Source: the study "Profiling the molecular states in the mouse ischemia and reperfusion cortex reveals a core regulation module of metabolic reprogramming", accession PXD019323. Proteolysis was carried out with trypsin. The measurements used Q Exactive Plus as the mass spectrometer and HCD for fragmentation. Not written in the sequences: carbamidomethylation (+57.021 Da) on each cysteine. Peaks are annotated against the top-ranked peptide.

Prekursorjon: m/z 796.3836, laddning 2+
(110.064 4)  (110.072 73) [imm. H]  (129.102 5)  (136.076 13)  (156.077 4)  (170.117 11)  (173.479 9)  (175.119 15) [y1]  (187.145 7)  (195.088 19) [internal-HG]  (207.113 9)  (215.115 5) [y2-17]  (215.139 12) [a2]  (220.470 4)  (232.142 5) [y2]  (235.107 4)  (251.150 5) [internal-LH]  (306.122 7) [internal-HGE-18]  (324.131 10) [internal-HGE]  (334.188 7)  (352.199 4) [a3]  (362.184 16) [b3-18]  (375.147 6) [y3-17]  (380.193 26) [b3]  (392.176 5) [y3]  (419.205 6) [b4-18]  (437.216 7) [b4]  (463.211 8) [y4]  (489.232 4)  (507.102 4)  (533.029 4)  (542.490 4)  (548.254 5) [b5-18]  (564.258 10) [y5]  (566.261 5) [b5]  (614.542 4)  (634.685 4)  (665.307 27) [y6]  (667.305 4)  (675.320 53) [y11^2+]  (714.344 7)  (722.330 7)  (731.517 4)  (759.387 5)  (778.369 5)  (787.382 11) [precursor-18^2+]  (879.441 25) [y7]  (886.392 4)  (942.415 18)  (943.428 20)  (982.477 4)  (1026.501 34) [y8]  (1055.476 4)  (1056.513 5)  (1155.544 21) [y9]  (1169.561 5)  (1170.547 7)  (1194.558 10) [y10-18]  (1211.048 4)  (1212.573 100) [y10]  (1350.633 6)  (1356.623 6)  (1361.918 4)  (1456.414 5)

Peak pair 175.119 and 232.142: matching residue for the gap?
The interval measures 57.023 and matches glycine (G), residue mass 57.021.

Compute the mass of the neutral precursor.
1590.753 Da. Working: subtract the proton mass 1.00728 from the m/z, then multiply by 2.

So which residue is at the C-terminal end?
It is arginine (R).

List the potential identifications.
ELHGEFK[+86.0368]TTACGR (probable)

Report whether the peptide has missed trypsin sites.
It has none.